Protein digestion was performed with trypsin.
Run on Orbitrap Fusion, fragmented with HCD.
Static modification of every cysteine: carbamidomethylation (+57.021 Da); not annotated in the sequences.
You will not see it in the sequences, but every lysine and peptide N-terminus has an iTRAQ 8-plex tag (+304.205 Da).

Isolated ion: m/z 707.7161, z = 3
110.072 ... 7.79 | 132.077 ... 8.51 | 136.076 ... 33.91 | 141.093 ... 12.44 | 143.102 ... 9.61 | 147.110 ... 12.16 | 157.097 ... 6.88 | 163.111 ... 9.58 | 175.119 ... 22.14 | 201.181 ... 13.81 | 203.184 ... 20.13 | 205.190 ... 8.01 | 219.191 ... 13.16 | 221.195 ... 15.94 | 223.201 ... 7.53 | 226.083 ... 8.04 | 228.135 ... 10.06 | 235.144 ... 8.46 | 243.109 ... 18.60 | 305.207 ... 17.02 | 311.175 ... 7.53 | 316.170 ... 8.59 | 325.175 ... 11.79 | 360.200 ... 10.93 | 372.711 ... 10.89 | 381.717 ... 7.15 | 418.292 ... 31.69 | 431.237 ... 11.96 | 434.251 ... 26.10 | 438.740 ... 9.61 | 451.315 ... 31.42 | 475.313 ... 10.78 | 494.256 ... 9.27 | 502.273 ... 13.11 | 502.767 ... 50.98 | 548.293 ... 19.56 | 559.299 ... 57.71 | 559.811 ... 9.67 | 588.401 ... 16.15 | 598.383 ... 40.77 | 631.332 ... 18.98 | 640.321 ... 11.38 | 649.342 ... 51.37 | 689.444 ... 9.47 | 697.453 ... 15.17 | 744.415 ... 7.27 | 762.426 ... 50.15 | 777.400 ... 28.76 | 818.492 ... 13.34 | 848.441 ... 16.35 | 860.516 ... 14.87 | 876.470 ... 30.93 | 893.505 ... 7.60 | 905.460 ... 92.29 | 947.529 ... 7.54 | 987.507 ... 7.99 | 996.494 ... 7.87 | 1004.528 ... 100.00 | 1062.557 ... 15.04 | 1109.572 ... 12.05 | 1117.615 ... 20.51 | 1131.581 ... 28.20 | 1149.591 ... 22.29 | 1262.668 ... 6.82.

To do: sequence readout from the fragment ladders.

Precursor record: m/z 707.7161 | charge 3+ | neutral mass 2120.126 Da.

The y ladder begins at 19.018 (water plus a proton) and is read from the C-terminus:
y1 175.119: +156.101 = R
y3 360.200: +185.081 = a gap, perhaps A + N, or G + Q
y4 431.237: +71.037 = A
y5 502.273: +71.036 = A
y6 559.299: +57.026 = G
y8 777.400: +218.101 = a gap, perhaps A + F
y9 848.441: +71.041 = A
y10 905.460: +57.019 = G
From the last y ion to the intact peptide (MH+): 1215.67 = residues left unassigned

b fragments, read from the N-terminus, starting with one proton (1.007):
b1 434.251: +433.244 = E with the terminal +304.21
b2 548.293: +114.042 = N
b3 649.342: +101.049 = T
b4 762.426: +113.084 = L/I
b5 876.470: +114.044 = N
b6 1004.528: +128.058 = Q
b7 1117.615: +113.087 = L/I

Given the precursor mass, the b ion at 1117.615 and the y ion at 905.460 break bonds that are 99.07 apart: V

Result: ENTLNQLVGA(218.101 Da)GAA(185.081 Da)R, incomplete where a mass is shown. Each L may be isoleucine.

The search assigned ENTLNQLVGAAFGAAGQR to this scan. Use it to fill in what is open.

The gap of 218.101 is AF, calculated 218.106.
The gap of 185.081 is GQ, calculated 185.080.
The peptide's calculated mass is 2120.128 Da.

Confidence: 99%
Labelled peaks: int. VG 157.10 | y(1) 175.12 | int. LN 228.14 | int. NQ 243.11 | y(3) 360.20 | y(4) 431.24 | b(1) 434.25 | y(11)-NH3^2 494.26 | y(5) 502.27 | y(11)^2 502.77 | b(2) 548.29 | y(6) 559.30 | b(3)-H2O 631.33 | b(3) 649.34 | b(4)-H2O 744.42 | b(4) 762.43 | y(8) 777.40 | y(9) 848.44 | b(5) 876.47 | y(10) 905.46 | b(6)-NH3 987.51 | b(6) 1004.53 | b(7) 1117.62